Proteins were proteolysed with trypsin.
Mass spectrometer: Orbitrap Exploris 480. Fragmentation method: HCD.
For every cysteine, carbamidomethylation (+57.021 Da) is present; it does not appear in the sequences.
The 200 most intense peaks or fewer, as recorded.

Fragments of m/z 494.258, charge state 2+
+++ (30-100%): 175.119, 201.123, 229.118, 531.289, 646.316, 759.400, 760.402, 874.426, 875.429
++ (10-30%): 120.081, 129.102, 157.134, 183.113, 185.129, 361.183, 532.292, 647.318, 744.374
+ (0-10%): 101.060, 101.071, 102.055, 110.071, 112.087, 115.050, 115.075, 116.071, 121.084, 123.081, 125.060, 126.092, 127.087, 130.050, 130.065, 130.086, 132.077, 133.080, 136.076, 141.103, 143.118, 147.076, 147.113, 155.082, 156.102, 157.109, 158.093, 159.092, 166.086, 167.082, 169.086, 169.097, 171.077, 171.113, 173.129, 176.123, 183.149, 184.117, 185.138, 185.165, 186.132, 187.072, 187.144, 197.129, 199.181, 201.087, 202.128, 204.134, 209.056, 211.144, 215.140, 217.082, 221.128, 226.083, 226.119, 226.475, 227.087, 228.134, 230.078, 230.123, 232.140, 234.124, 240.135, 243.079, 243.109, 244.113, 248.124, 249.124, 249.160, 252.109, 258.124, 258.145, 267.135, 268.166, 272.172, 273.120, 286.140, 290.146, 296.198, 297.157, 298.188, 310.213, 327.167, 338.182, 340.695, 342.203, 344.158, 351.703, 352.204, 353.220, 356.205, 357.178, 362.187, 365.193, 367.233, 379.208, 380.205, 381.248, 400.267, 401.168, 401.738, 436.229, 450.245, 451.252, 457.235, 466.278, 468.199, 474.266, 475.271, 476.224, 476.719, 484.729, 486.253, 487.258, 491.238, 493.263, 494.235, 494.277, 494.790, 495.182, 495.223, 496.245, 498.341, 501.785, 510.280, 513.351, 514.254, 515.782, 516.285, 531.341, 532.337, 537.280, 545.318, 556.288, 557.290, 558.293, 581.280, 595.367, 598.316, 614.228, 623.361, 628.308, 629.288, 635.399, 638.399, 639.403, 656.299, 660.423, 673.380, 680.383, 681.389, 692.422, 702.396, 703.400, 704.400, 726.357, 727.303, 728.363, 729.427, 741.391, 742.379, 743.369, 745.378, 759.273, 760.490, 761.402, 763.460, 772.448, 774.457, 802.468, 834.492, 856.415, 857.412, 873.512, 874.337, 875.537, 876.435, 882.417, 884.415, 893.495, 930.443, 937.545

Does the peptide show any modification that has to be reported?
No modifications to list.

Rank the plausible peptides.
IDLDGLADR (confidence 0.99)

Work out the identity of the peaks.
y1	175.119
y2	290.146
y3	361.183
y4	474.266
y5	531.289
y6	646.316
y7	759.400
y7²⁺	380.205
y8	874.426
b2	229.118
b3	342.203
b5	514.254
y1-H2O	157.109
y1-NH3	158.093
y2-NH3	273.120
y3-NH3	344.158
y6-H2O	628.308
y6-NH3	629.288
y7-H2O	741.391
y7-NH3	742.379
y8-H2O	856.415
b5-H2O	496.245
a2	201.123
a5	486.253
internal GL-CO	143.118
internal LA-CO	157.134
internal GL	171.113
internal LA	185.129
internal AD	187.072
internal LDG	286.140
internal DGLA	357.178
internal DLDG	401.168
immonium R-NH3	112.087
y1 13C	176.123
internal LA 13C	186.132
a2 13C	202.128
b2 13C	230.123
y3 13C	362.187
y4 13C	475.271
a5 13C	487.258
y5 13C	532.292
y6 13C	647.318
y7 13C	760.402
y7 13C2	761.402
y8-H2O 13C	857.412
y8 13C	875.429
y8 13C2	876.435

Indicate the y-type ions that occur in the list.
y1, y2, y3, y4, y5, y6, y7 and y8.

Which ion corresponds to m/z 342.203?
The ion at m/z 342.203 is b3, corresponding to the first 3 residues (IDL), charge 1+.